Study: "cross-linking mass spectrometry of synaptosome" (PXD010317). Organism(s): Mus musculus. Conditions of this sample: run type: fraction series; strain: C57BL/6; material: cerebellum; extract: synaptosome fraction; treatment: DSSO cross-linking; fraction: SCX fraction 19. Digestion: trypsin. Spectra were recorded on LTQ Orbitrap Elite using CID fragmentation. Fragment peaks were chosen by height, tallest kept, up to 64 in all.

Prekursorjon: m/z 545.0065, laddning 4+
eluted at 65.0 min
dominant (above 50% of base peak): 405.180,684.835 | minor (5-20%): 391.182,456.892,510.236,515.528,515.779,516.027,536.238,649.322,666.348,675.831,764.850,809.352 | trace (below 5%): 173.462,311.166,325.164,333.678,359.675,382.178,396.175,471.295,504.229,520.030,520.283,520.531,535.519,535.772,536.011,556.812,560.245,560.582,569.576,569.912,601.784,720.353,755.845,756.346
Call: KYEDIC[Carbamidomethyl]PSTHNM[Oxidation]DVPNIK
Confidence: uncertain, 60%
Close rivals: other (uncertain, 40%)
Measured neutral mass: 2175.997 Da
Fragment matches: 684.835 = y12(2+), 405.180 = b6(2+), 649.322 = b5, 456.892 = y12(3+), 510.236 = y13(3+), 675.831 = y12-H2O(2+), 536.238 = b4, 764.850 = y13(2+), 809.352 = b6, 471.295 = y4, 569.912 = b14(3+) isotope, 325.164 = b5(2+), 569.576 = b14(3+), 396.175 = b6-H2O(2+), 756.346 = y13-H2O(2+) isotope, 755.845 = y13-H2O(2+)